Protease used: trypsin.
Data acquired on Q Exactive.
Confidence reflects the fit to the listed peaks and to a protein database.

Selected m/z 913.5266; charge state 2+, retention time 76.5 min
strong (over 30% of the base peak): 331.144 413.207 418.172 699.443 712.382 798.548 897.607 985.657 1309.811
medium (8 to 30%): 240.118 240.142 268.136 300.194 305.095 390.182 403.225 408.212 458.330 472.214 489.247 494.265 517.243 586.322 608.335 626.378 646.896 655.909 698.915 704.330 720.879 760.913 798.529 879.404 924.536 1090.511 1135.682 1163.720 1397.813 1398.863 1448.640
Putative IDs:
1. GC[+57.0215]IVSP[+15.9949]DLAVLNLVIVK	very weak
Observed mass: 1825.039 Da
Explained peaks:
y12 1309.811
b3 331.144
y7 798.548
y8 897.607
a5 489.247
b5 517.243
y4 458.330
y12-NH3^2 646.896
y13^2 698.915
internal-IVS 300.194